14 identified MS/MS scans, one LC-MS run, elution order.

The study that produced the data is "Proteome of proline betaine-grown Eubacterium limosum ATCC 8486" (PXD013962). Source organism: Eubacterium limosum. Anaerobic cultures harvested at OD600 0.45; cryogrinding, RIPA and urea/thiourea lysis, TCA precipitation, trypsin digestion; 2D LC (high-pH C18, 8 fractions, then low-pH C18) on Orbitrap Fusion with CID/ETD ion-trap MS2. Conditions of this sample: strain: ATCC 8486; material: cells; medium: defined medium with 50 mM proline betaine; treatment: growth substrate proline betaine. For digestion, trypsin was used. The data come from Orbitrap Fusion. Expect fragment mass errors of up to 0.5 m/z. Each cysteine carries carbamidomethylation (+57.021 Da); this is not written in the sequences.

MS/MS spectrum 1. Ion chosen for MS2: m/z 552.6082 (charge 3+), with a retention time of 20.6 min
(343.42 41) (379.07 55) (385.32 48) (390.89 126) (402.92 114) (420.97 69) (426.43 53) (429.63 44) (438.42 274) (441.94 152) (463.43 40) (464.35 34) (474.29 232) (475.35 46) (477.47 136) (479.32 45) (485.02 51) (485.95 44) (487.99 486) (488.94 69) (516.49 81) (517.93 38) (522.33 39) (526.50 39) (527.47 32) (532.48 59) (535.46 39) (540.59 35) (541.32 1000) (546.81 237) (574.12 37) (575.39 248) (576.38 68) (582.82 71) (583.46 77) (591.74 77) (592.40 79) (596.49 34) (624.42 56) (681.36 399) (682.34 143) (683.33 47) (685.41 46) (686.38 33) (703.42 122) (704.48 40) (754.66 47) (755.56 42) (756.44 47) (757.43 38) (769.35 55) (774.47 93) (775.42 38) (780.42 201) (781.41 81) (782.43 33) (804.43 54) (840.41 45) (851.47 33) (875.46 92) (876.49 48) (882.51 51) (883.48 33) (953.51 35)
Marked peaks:
y4: 474.29
y5: 575.39
y6: 703.42
y7: 774.47
b8: 882.51
b8++: 441.94
b9: 953.51
b9++: 477.47
b10++: 541.32
y6-H2O: 685.41
precursor-H2O+++: 546.81
y4 isotope: 475.35
y5 isotope: 576.38
y6 isotope: 704.48
y7 isotope: 775.42
b8 isotope: 883.48
Proposed sequence: IPAHGDYQAQTGLER, 0.90

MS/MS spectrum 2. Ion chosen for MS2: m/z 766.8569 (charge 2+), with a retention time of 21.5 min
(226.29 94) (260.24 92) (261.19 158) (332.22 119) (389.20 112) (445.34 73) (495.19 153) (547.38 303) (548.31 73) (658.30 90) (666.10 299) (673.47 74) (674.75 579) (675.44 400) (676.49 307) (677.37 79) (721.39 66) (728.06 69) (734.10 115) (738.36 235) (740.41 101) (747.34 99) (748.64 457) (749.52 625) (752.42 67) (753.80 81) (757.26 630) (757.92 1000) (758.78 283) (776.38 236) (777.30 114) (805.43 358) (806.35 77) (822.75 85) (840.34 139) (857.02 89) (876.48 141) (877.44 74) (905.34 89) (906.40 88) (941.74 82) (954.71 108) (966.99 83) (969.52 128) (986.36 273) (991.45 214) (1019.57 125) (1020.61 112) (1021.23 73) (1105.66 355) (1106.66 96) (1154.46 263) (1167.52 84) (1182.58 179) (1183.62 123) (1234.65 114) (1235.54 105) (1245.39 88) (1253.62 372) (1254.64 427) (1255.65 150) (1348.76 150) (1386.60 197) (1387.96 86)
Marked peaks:
y2: 260.24
y3: 389.20
y5: 547.38
y7: 805.43
y8: 876.48
y9: 991.45
y10: 1105.66
y11: 1234.65
y12: 1348.76
y12++: 674.75
b9: 986.36
b13: 1386.60
y6-H2O: 658.30
b8-NH3: 840.34
b9-NH3: 969.52
precursor-H2O++: 757.92
y5 isotope: 548.31
y7 isotope: 806.35
y8 isotope: 877.44
y10 isotope: 1106.66
y11 isotope: 1235.54
Proposed sequence: ALNENDAEEGTEIK, 0.99

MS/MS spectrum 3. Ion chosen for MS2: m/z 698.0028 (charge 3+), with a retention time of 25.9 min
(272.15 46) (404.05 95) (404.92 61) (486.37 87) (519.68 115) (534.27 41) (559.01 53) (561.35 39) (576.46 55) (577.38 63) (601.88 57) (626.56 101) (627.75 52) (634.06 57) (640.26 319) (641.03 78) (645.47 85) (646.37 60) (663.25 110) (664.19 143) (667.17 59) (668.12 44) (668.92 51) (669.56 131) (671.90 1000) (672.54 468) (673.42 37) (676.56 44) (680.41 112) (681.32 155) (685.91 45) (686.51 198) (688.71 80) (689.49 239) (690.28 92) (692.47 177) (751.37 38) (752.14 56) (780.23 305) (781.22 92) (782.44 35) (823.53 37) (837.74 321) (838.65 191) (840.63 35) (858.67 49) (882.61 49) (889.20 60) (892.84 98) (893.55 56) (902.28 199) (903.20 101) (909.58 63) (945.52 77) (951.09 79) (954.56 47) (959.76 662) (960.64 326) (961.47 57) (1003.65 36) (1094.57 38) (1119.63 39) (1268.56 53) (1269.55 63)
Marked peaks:
y11++: 626.56
y13++: 751.37
y14++: 780.23
y15++: 837.74
y16++: 902.28
y17++: 959.76
y17+++: 640.26
b5: 534.27
b9: 954.56
b11++: 577.38
b12: 1268.56
b3-H2O: 272.15
Proposed sequence: SSDEDGLHLQADQHELLGK, 0.99

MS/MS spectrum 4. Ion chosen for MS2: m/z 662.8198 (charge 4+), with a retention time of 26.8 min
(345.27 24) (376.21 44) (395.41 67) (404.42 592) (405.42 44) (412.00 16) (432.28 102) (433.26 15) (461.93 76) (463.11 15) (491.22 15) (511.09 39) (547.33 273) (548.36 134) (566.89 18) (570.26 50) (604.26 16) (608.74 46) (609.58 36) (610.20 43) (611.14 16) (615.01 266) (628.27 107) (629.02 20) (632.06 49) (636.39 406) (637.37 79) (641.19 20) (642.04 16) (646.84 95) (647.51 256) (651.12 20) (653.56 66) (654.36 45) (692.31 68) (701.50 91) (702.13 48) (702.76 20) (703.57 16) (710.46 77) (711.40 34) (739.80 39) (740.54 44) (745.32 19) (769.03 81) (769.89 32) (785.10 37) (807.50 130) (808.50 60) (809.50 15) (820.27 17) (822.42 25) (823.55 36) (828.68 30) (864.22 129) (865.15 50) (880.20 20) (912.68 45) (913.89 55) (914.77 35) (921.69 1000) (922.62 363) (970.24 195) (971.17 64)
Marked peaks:
y4: 432.28
y5: 547.33
y6: 710.46
y7: 807.50
y7++: 404.42
b7: 822.42
b14++: 785.10
b15++: 828.68
b16++: 864.22
b17++: 921.69
b17+++: 615.01
b18++: 970.24
y21+++ or b21+++: 769.03
y4 isotope: 433.26
y6 isotope: 711.40
Proposed sequence: KDTFNESPNVVHLSSADPYDSGLR, 0.99

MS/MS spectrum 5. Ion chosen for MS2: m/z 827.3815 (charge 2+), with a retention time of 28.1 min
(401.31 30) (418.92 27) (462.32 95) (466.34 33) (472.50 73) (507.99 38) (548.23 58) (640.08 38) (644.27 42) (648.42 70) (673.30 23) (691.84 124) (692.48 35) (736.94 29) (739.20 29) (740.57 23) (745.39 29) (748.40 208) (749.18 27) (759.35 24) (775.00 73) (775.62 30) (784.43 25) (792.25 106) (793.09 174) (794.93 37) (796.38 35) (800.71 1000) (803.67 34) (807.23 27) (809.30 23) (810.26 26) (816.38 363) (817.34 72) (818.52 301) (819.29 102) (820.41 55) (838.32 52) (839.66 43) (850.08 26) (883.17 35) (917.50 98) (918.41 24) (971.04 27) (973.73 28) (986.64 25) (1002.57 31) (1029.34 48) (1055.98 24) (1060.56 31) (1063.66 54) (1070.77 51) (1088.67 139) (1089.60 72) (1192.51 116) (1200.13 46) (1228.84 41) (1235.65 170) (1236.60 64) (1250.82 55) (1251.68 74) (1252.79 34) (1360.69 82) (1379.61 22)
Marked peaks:
y3: 462.32
y5: 648.42
y7: 816.38
y8: 917.50
y10: 1088.67
y11: 1235.65
y12++: 691.84
y13++: 748.40
y14++: 792.25
b8: 838.32
b11: 1063.66
b12: 1192.51
b4-H2O: 401.31
b5-H2O: 548.23
b13-H2O: 1360.69
precursor-H2O++: 818.52
y7 isotope: 817.34
y10 isotope: 1089.60
y11 isotope: 1236.60
Proposed sequence: ASIM(+15.99)FGNTPAGEWEK, 0.99

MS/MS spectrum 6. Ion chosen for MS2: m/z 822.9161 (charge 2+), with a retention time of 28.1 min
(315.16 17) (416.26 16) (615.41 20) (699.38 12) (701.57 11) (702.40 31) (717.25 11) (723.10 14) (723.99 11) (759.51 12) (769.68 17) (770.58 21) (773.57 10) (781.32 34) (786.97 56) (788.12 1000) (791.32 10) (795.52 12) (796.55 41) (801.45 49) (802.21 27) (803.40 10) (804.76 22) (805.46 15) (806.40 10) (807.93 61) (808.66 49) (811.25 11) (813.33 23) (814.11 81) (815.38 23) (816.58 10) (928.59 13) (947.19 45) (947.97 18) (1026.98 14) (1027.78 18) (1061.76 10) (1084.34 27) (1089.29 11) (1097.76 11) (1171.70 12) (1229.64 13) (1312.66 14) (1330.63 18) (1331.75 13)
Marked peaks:
y3: 315.16
y4: 416.26
y8: 702.40
y9: 815.38
b12: 1229.64
b13: 1330.63
b7-NH3: 813.33
precursor-H2O++: 814.11
Proposed sequence: EALCNELLSGAATPAK, 0.90

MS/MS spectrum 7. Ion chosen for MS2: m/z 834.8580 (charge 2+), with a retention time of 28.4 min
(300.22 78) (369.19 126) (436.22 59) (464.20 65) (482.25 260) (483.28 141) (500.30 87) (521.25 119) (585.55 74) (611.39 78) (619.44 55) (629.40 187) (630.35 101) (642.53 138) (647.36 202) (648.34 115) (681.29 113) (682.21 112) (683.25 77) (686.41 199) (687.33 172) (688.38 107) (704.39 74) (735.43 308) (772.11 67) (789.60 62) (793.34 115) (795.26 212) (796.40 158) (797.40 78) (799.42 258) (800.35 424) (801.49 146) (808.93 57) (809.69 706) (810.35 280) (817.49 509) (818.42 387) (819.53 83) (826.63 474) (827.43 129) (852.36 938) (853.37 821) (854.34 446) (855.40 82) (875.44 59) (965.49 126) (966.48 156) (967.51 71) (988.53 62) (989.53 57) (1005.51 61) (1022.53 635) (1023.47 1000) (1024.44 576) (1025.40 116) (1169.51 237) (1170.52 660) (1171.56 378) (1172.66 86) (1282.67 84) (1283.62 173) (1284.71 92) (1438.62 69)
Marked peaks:
y4: 521.25
y5: 681.29
y6: 795.26
y7: 852.36
y8: 965.49
y9: 1022.53
y10: 1169.51
y10++: 585.55
y11: 1282.67
b5: 500.30
b6: 647.36
b7: 704.39
b8: 817.49
b10: 988.53
y9-NH3: 1005.51
b4-H2O: 369.19
b5-H2O: 482.25
b6-H2O: 629.40
b7-H2O: 686.41
b8-H2O: 799.42
a6: 619.44
a8: 789.60
b6-H2O isotope: 630.35
Proposed sequence: EAGELFGLGNCCEGR, 0.99

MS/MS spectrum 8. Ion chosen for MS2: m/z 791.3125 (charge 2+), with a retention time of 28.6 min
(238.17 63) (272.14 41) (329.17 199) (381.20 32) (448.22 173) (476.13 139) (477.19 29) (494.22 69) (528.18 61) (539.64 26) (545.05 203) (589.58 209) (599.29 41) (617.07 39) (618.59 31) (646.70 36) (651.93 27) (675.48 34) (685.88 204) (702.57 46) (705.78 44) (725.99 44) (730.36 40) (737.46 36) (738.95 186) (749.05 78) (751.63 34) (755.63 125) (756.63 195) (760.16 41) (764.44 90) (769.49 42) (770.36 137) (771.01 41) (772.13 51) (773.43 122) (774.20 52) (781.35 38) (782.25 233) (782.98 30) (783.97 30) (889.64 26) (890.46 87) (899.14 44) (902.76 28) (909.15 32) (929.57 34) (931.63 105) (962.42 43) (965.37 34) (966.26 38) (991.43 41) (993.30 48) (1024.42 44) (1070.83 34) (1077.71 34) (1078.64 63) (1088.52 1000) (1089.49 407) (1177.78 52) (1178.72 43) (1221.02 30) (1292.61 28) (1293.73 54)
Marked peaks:
y3: 381.20
y4: 528.18
y5: 599.29
y6: 730.36
y7: 890.46
y8: 991.43
y9: 1088.52
y9++: 545.05
y11: 1292.61
b4: 494.22
b2-H2O: 272.14
b3-H2O: 329.17
b4-H2O: 476.13
b8-H2O: 965.37
precursor-H2O++: 782.25
b4-H2O isotope: 477.19
y9 isotope: 1089.49
Proposed sequence: ECGFPTCMAFSM(+15.99)K, 0.99

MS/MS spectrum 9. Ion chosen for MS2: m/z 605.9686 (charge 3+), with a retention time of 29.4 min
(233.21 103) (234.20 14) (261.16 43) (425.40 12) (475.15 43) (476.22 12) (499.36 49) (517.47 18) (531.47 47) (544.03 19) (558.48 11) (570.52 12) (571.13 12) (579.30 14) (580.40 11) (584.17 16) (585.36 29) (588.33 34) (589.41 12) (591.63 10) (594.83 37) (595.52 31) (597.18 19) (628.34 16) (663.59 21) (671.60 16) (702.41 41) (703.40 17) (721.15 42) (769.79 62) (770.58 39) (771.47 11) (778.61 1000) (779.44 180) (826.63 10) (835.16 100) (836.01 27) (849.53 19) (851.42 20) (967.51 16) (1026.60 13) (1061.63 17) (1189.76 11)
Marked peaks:
y5: 588.33
y6: 702.41
y10++: 594.83
y11++: 663.59
y12++: 721.15
y13++: 778.61
y14++: 835.16
b2: 261.16
a2: 233.21
y5 isotope: 589.41
y6 isotope: 703.40
Proposed sequence: FIDDHPELFNIQAEK, 0.99

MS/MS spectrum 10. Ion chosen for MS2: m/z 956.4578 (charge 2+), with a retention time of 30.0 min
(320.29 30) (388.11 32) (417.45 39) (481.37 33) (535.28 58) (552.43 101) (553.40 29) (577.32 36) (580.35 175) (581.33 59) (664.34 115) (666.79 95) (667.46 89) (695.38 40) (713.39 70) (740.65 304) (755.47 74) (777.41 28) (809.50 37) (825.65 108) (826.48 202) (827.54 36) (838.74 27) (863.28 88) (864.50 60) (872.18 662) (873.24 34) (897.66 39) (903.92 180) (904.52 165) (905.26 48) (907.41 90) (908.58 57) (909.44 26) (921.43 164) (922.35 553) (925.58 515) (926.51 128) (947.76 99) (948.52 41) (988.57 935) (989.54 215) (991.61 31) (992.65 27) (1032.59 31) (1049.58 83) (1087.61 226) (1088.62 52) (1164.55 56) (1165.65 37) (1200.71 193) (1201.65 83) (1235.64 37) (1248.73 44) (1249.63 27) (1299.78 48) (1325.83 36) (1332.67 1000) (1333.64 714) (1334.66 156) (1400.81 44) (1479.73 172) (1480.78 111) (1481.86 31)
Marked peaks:
y5: 577.32
y6: 664.34
y7: 777.41
y8: 864.50
y9: 921.43
y10: 1049.58
y11: 1164.55
y12: 1235.64
y13: 1332.67
y13++: 666.79
y14: 1479.73
y14++: 740.65
y16++: 825.65
y17++: 907.41
b3: 320.29
b5: 580.35
b8: 863.28
b9: 991.61
b12: 1248.73
y9-NH3: 904.52
y10-NH3: 1032.59
a5: 552.43
precursor-H2O++: 947.76
b5 isotope: 581.33
y11 isotope: 1165.65
b12 isotope: 1249.63
y13 isotope: 1333.64
y14 isotope: 1480.78
Proposed sequence: VYGLFPADQGSLSEDSAR, 0.99

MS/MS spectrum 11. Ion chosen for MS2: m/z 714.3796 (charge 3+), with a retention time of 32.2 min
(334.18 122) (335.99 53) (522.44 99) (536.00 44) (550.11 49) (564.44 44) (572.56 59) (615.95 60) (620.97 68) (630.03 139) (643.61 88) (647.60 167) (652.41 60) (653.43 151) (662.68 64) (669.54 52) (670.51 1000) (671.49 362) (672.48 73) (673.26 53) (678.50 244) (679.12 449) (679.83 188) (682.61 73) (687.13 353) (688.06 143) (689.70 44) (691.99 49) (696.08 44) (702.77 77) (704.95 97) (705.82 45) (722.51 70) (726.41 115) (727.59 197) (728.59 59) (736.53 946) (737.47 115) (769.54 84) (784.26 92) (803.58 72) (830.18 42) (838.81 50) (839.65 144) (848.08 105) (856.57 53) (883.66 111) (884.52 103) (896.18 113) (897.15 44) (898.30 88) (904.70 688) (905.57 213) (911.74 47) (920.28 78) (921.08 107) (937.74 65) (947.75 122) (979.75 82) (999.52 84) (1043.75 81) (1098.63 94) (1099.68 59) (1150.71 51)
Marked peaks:
y6: 670.51
y6++: 335.99
y7: 769.54
y8: 883.66
y9: 1043.75
y9++: 522.44
y14++: 784.26
y15++: 848.08
y16++: 904.70
b2: 334.18
b8: 999.52
b9: 1098.63
b9++: 550.11
b11++: 687.13
b12++: 736.53
b15++: 898.30
b16++: 947.75
y6-H2O: 652.41
y6-NH3: 653.43
b12-H2O++: 727.59
y6 isotope: 671.49
b9 isotope: 1099.68
Proposed sequence: FWLQTHADVCNVPIIVTK, 0.99

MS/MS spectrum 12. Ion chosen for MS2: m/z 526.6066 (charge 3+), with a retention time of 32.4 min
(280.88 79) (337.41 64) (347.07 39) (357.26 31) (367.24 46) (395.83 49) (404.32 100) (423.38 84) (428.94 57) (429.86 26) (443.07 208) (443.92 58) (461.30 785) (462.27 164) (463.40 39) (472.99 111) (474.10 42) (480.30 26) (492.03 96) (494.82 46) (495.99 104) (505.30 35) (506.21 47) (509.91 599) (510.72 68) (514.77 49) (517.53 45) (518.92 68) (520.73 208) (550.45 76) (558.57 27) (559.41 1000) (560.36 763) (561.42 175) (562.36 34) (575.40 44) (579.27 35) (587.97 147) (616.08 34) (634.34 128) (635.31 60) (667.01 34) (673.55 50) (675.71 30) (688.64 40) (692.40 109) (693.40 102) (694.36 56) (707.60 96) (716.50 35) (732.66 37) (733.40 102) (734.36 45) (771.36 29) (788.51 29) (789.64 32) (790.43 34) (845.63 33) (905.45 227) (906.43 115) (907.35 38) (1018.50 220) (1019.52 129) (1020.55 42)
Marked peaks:
y4: 404.32
y5: 461.30
y6: 560.36
y7: 673.55
y7++: 337.41
y8: 788.51
y9: 845.63
y9++: 423.38
y10++: 472.99
b4: 505.30
b5: 634.34
b6: 733.40
b7: 790.43
b7++: 395.83
b8: 905.45
b9: 1018.50
b9++: 509.91
b10++: 559.41
b11++: 587.97
b13++: 667.01
b14-H2O++ or y14-NH3++: 707.60
precursor-H2O+++: 520.73
y5 isotope: 462.27
y6 isotope: 561.42
b5 isotope: 635.31
b6 isotope: 734.36
b8 isotope: 906.43
b9 isotope: 1019.52
Proposed sequence: FDELEVGDIVGGTVK, 0.99

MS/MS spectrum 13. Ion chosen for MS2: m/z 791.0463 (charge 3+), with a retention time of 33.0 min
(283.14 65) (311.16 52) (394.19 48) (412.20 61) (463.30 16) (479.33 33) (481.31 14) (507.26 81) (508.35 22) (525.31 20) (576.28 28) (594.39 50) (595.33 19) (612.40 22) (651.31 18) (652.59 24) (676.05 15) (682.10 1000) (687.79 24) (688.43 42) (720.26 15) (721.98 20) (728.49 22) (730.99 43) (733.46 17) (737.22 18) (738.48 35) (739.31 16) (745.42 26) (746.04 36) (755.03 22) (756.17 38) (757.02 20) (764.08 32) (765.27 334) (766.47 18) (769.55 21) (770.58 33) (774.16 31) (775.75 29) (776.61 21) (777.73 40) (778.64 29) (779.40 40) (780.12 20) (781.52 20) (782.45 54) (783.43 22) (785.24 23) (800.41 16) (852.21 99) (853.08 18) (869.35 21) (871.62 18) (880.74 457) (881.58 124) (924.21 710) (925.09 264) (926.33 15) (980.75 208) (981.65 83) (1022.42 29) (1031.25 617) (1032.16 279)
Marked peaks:
y12++: 688.43
y15++: 852.21
y16++: 880.74
y17++: 924.21
y18++: 980.75
y19++: 1031.25
b2: 311.16
b3: 412.20
b5: 612.40
b3-H2O: 394.19
b4-H2O: 507.26
b5-H2O: 594.39
b7-H2O: 782.45
a2: 283.14
b4-H2O isotope: 508.35
b5-H2O isotope: 595.33
b7-H2O isotope: 783.43
Proposed sequence: YFTISGMPVASGQYWNSLHGR, 0.99

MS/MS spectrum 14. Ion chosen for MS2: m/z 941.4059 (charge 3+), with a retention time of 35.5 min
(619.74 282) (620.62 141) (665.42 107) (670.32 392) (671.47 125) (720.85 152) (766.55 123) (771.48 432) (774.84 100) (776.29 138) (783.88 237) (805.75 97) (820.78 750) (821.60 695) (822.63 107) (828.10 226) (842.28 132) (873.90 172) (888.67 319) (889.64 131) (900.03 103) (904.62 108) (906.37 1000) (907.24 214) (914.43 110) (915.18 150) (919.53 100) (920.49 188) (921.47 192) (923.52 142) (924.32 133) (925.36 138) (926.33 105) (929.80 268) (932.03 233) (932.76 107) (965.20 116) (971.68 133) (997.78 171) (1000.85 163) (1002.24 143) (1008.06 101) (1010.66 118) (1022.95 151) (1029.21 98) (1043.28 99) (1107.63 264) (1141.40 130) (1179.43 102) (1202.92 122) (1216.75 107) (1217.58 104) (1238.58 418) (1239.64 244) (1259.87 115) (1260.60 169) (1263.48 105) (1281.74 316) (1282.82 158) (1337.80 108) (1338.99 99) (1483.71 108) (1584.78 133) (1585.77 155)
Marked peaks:
y5: 665.42
y6: 766.55
y9: 1141.40
y10: 1238.58
y11++: 670.32
y12++: 720.85
y13++: 771.48
y14++: 828.10
y17++: 1043.28
y18++: 1107.63
b11: 1281.74
b13: 1483.71
b14: 1584.78
b18++: 1029.21
b16++ or b8-H2O: 906.37
b11-H2O or y22-H2O++: 1263.48
y10 isotope: 1239.64
b11 isotope: 1282.82
b14 isotope: 1585.77
Proposed sequence: DYSGSVEWDEITTTPEDMTFDQQK, 0.90